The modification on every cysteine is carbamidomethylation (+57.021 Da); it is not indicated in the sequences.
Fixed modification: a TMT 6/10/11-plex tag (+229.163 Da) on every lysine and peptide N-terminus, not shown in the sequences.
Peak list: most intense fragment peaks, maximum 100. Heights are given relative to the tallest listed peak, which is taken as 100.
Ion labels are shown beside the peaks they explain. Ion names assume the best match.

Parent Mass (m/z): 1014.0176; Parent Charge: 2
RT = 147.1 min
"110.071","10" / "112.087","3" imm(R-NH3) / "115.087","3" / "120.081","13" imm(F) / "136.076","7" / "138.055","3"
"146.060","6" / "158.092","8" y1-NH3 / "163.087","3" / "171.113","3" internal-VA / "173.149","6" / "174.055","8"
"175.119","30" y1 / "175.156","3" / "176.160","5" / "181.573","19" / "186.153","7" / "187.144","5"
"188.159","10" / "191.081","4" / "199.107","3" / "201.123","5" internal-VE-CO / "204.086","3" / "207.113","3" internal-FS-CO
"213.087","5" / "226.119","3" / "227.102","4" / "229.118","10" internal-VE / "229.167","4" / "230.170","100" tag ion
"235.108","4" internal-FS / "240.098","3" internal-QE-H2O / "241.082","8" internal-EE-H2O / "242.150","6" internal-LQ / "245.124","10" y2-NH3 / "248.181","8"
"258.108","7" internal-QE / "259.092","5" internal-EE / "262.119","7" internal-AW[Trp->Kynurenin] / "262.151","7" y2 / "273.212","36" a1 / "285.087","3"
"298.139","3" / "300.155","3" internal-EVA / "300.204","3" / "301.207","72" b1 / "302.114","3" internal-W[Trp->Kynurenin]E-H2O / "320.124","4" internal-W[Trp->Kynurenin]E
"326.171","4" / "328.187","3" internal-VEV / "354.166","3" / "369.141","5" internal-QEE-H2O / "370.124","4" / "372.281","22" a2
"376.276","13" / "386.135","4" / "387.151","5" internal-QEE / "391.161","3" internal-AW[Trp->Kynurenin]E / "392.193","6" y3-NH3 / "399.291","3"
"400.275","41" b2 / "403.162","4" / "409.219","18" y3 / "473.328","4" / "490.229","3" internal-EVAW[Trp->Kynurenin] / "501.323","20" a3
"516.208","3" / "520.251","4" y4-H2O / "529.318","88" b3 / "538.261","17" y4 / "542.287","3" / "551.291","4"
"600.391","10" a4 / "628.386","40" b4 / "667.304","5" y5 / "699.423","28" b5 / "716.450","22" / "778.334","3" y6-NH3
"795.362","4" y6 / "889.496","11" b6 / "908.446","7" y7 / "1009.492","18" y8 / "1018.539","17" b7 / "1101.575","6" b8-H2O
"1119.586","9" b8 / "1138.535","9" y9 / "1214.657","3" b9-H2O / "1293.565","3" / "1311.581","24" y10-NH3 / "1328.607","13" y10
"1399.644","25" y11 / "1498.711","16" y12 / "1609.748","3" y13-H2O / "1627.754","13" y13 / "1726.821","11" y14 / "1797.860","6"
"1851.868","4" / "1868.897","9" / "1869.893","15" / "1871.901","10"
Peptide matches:
* AVEVAW[Trp->Kynurenin]ETLQEEFSR (very likely, 90%)
Elemental formula: C87[13C]4H140N21[15N]O30
Monoisotopic mass: 2026.0210 Da
Share of listed intensity explained: 77%
Bond coverage: 14 of 14
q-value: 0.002
Stretches of unproven order: none

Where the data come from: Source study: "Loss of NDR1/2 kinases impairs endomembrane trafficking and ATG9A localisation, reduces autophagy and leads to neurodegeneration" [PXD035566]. Species: Mus musculus. Protein cleavage by trypsin. The instrument in this experiment was Orbitrap Eclipse; ions were fragmented by HCD.